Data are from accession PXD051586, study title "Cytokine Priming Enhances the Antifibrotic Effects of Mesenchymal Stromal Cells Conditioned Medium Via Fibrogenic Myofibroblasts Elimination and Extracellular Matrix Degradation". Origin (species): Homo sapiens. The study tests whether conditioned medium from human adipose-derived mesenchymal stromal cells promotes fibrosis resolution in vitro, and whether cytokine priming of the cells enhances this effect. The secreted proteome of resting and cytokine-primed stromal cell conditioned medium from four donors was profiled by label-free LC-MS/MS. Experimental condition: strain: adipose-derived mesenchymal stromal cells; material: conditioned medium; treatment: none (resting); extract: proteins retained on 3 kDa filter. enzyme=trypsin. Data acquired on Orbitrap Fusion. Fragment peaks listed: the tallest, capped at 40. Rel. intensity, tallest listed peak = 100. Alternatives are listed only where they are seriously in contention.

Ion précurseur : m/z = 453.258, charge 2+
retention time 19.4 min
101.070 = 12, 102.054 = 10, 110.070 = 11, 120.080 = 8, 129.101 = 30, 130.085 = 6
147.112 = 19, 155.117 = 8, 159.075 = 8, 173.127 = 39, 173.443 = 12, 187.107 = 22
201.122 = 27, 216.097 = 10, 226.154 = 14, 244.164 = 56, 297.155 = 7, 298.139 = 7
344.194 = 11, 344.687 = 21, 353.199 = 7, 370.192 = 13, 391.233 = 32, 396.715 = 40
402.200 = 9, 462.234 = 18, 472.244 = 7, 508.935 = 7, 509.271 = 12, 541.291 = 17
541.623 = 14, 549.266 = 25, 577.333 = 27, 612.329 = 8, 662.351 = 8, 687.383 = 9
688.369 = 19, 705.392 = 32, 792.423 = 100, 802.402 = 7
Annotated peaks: 147.112 = y1, 244.164 = y2, 391.233 = y3, 577.333 = y4, 705.392 = y5, 353.199 = y5^2, 792.423 = y6, 396.715 = y6^2, 201.122 = b2, 662.351 = b5, 129.101 = y1-H2O, 130.085 = y1-NH3, 226.154 = y2-H2O, 688.369 = y5-NH3, 344.687 = y5-NH3^2, 173.127 = a2, 216.097 = int SQ, 402.200 = int SQK[Carboxymethyl], 462.234 = int QK[Carboxymethyl]F, 549.266 = int SQK[Carboxymethyl]F, 101.070 = Imm-Q, 120.080 = Imm-F
Peptide: LSQK[Carboxymethyl]FPK
Conf.: likely
Also possible: n/a